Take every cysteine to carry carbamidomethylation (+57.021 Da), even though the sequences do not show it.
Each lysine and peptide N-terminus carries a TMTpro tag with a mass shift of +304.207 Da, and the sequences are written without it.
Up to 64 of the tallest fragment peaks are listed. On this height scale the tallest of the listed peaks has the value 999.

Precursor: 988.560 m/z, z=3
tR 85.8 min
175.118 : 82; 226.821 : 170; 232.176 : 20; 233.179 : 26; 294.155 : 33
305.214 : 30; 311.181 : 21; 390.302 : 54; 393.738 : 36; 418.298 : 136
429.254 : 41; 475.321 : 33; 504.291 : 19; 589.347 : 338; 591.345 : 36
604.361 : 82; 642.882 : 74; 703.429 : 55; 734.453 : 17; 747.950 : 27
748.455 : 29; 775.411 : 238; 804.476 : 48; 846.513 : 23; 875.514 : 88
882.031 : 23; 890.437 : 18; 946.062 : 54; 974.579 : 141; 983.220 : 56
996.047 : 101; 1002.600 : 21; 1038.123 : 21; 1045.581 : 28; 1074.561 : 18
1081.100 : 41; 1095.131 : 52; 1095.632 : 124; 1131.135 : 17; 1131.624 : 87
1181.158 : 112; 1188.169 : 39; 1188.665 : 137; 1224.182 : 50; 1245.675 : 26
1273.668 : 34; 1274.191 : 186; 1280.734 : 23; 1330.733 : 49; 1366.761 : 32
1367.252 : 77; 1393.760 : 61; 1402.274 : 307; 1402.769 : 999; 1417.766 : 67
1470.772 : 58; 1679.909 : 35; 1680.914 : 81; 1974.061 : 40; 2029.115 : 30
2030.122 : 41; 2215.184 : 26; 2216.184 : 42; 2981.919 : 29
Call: LGEVTAVPGRPIPVAQLADADALMVR, 0.99
Modifications: only the fixed ones
Formula: C125[13C]7H224N34[15N]2O38S
Matched intensity: 34%
Bonds covered: 14 of 25
Observed mass: 2962.658 Da
Ion assignments: 175.118 = y1+ | 589.347 = y5+ | 775.411 = y7+ | 890.437 = y8+ | 1074.561 = y10+ | 1679.909 = y16+ | 418.298 = b1+ | 475.321 = b2+ | 604.361 = b3+ | 703.429 = b4+ | 804.476 = b5+ | 875.514 = b6+ | 974.579 = b7+ | 642.882 = b10++ | 747.950 = b12++ | 1095.131 = b19++ | 1188.169 = b21++ | 390.302 = a1+ | 311.181 = internal PGR | 305.214 = whole tag | 748.455 = b12++ iso1 | 1095.632 = b19++ iso1

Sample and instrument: Protein cleavage by trypsin. Analysis was carried out on Orbitrap Fusion Lumos.